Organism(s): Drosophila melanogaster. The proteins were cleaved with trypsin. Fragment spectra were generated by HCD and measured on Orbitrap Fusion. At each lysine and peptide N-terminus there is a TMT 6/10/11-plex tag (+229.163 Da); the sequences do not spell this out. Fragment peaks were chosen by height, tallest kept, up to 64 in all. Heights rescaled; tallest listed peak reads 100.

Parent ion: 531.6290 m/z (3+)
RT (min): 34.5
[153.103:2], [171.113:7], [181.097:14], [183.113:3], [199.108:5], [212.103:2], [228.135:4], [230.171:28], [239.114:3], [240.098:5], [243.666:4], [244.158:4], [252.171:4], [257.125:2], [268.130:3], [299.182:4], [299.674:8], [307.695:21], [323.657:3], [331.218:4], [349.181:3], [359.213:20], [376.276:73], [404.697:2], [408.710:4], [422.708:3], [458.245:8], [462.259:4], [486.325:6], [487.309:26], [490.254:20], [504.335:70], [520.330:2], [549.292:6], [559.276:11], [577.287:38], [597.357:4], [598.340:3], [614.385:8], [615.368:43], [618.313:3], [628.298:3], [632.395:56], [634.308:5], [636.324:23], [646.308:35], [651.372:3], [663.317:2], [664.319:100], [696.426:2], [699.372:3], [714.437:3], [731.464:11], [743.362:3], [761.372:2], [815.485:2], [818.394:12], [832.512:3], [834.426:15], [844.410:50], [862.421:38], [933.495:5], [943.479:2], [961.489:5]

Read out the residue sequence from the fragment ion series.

For precursor m/z 531.6290 and charge 3+: neutral mass 1591.865 Da.

Reading from the C-terminal end, the y series starts at water plus a proton (19.018):
y1 376.276: +357.258 = K(+229.16)
y2 504.335: +128.059 = Q
y3 632.395: +128.060 = Q
y4 731.464: +99.069 = V
y5 832.512: +101.048 = T
Delta (MH+ - last y): 760.36 = residues not identified by this step

b series, read from the N-terminus, beginning at a proton (1.007):
b1 359.213: +358.206 = E with the terminal +229.16
b2 490.254: +131.041 = M
b3 577.287: +87.033 = S
b4 664.319: +87.032 = S
b5 761.372: +97.053 = P
b6 862.421: +101.049 = T
b7 961.489: +99.068 = V
What is left from the last b ion to MH+ less water: 613.37 = residues not identified by this step

The matching sequence is EMSSPTVQQK, which has a calculated mass of 1591.865 Da.

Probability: 99%
Annotated peaks: 376.276: y(1), 504.335: y(2), 632.395: y(3), 731.464: y(4), 832.512: y(5), 359.213: b(1), 490.254: b(2), 577.287: b(3), 664.319: b(4), 761.372: b(5), 862.421: b(6), 961.489: b(7), 486.325: y(2)-H2O, 487.309: y(2)-NH3, 244.158: y(2)-NH3 2+, 614.385: y(3)-H2O, 615.368: y(3)-NH3, 714.437: y(4)-NH3, 815.485: y(5)-NH3, 559.276: b(3)-H2O, 646.308: b(4)-H2O, 743.362: b(5)-H2O, 844.410: b(6)-H2O, 943.479: b(7)-H2O, 331.218: a(1), 462.259: a(2), 549.292: a(3), 636.324: a(4), 834.426: a(6), 933.495: a(7), 171.113: int. PT-CO, 181.097: int. PT-H2O, 199.108: int. PT, 228.135: int. VQ, 257.125: int. QQ, 230.171: intact tag